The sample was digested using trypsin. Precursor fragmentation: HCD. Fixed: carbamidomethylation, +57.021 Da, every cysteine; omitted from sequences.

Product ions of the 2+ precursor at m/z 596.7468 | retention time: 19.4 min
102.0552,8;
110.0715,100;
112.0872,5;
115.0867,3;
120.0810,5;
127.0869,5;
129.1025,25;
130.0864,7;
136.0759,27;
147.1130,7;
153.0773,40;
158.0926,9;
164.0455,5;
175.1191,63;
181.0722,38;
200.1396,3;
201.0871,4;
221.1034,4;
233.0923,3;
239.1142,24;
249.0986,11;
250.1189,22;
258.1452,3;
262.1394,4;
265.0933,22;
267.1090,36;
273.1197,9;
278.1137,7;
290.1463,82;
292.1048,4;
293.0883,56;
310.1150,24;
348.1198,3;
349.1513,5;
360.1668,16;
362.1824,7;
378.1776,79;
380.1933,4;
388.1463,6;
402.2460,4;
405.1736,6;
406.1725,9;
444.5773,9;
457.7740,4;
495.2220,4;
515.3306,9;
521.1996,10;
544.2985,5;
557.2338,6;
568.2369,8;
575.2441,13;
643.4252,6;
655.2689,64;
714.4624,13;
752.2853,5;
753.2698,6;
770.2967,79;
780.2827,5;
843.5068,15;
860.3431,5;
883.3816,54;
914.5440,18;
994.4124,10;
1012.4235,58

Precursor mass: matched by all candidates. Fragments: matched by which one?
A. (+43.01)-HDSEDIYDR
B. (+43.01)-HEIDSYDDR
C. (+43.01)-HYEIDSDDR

Select B ((+43.01)-HEIDSYDDR).

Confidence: secure, 99%
What each peak is: 110.0715 is Imm-H; 290.1463 is y2; 770.2967 is y6; 655.2689 is y5; 175.1191 is y1; 1012.4235 is y8; 883.3816 is y7; 153.0773 is a1; 181.0722 is b1; 136.0759 is Imm-Y; 310.1150 is b2; 994.4124 is y8-H2O; 158.0926 is y1-NH3; 273.1197 is y2-NH3; 568.2369 is y4; 102.0552 is Imm-E; 405.1736 is y3; 388.1463 is y3-NH3; 753.2698 is y6-NH3; 752.2853 is y6-H2O; 112.0872 is Imm-R-NH3; 292.1048 is b2-H2O